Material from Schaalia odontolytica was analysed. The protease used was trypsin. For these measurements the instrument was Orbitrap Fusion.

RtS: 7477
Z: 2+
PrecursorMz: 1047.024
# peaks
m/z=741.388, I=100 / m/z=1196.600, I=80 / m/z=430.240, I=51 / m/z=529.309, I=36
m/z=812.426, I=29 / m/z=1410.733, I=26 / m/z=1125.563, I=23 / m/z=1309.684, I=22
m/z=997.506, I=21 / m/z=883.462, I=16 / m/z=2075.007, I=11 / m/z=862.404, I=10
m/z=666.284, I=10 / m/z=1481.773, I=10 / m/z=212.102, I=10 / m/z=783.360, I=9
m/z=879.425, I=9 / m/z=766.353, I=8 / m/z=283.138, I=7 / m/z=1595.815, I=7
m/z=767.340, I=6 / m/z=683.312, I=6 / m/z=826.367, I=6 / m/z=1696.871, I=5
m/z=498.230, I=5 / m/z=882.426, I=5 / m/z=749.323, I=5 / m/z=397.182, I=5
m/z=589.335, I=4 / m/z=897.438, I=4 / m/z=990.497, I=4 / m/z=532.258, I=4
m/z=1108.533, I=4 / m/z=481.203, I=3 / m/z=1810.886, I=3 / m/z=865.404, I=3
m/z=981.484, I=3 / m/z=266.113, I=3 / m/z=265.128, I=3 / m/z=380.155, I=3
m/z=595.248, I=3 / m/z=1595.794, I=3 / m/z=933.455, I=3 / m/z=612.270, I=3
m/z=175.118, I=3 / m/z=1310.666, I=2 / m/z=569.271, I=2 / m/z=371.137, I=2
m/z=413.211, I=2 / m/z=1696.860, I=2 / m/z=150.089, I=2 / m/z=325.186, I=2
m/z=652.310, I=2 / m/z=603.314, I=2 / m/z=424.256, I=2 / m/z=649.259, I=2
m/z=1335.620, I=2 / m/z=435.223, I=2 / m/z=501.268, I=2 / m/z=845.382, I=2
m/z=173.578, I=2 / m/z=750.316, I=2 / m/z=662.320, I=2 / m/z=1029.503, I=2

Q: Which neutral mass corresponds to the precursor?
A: 2092.033 Da, which is the difference m/z − 1.00728 multiplied by 2.

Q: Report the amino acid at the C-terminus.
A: The residue is arginine (R).

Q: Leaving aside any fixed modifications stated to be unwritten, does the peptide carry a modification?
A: None to report.

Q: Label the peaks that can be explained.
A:
- 175.118: y1
- 430.240: y4
- 529.309: y5
- 741.388: y7
- 812.426: y8
- 883.462: y9
- 997.506: y10
- 1125.563: y11
- 1196.600: y12
- 1309.684: y13
- 1410.733: y14
- 1481.773: y15
- 1595.815: y16
- 1696.860: y17
- 1810.886: y18
- 212.102: b2
- 283.138: b3
- 397.182: b4
- 498.230: b5
- 612.270: b6
- 683.312: b7
- 897.438: b9
- 413.211: y4-NH3
- 1108.533: y11-NH3
- 981.484: y20-NH3(2+)
- 265.128: b3-H2O
- 266.113: b3-NH3
- 380.155: b4-NH3
- 481.203: b5-NH3
- 595.248: b6-NH3
- 666.284: b7-NH3
- 766.353: b8-H2O
- 879.425: b9-H2O
- 1335.620: b14-NH3
- 569.271: int. PANTNA

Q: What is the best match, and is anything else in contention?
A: NPANTNATIAQNAAPDVPASR (confidence 99%)

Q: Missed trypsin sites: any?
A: Missed cleavages: none.

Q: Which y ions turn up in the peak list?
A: y1, y4, y5, y7, y8, y9, y10, y11, y12, y13, y14, y15, y16, y17 and y18.

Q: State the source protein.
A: Malate dehydrogenase (CYJ22_08380, A0A2I1HYR1), residues 131 to 151 (other genes whose proteins hold it: 1).